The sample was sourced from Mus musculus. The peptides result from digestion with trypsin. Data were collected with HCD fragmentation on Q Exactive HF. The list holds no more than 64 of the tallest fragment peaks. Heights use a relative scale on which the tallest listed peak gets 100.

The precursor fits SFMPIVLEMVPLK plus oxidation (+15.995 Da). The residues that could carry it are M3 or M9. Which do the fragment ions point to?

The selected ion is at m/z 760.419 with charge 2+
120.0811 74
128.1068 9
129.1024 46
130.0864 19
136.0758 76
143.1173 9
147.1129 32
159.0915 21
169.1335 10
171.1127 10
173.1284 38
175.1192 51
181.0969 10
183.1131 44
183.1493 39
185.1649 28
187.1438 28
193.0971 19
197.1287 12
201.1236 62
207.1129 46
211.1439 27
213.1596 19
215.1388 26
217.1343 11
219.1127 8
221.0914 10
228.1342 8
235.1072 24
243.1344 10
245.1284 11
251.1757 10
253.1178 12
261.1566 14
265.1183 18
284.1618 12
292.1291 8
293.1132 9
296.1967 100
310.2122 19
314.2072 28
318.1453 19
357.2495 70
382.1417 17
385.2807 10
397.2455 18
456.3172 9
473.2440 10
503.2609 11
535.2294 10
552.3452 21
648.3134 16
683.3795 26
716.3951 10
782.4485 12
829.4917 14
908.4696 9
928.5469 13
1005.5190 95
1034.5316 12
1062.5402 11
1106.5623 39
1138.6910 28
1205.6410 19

The signal assigned to b_3 at 382.1417, y_7 at 829.4917 and y_10 at 1138.6910 is compatible with M3 and not with M9. The answer is M3, corresponding to SFM[Oxidation]PIVLEMVPLK.

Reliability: secure
Fragment assignments: F immonium 120.0811, y_1-H2O 129.1024, y_1-NH3 130.0864, y_1 147.1129, a_2 207.1129, b_2 235.1072, internal PIV 310.2122, b_3-CH4SO 318.1453, y_3 357.2495, b_3 382.1417, y_4 456.3172, internal VLEM 473.2440, internal PIVLEM 683.3795, y_6 716.3951, y_7 829.4917, y_8 928.5469, y_10 1138.6910